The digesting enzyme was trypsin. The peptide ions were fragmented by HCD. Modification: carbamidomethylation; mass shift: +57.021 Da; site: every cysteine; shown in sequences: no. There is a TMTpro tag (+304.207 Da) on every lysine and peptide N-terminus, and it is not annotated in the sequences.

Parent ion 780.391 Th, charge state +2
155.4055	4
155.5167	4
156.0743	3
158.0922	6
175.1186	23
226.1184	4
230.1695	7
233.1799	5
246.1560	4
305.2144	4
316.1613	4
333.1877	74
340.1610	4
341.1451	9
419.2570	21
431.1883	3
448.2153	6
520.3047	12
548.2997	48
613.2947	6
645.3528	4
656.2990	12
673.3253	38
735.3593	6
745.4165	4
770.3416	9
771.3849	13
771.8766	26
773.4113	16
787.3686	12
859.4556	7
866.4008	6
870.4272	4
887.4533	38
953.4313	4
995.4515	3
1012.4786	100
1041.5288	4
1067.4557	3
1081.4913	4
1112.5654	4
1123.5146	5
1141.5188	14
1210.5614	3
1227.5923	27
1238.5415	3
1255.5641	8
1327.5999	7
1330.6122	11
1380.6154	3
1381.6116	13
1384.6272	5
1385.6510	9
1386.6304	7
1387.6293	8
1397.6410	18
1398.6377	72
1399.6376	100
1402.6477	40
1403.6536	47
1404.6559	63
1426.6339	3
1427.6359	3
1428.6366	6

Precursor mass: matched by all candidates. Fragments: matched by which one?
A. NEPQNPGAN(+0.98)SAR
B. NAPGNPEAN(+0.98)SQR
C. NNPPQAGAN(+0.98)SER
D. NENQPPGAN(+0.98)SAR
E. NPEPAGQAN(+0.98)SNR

It's A: NEPQNPGAN(+0.98)SAR. Looking at matched b and y ions, we get 17 for A, 4 for B, 4 for C, 14 for D and 5 for E.

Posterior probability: 99%
Marked peaks: y1 175.1186, y2 246.1560, y3 333.1877, y4 448.2153, y7 673.3253, y8 787.3686, y10 1012.4786, y11 1141.5188, b1 419.2570, b2 548.2997, b3 645.3528, b4 773.4113, b5 887.4533, b7 1041.5288, b8 1112.5654, b9 1227.5923, b11 1385.6510, y1-NH3 158.0922, y3-NH3 316.1613, y4-NH3 431.1883, y7-NH3 656.2990, y8-NH3 770.3416, y10-NH3 995.4515, y11-H2O 1123.5146, b5-NH3 870.4272, b9-NH3 1210.5614, a2 520.3047, a4 745.4165, a5 859.4556, parent-H2O(2+) 771.3849, parent-NH3(2+) 771.8766, int PQ 226.1184, int PQN 340.1610, int PGAN(+0.98) 341.1451, cleaved tag 305.2144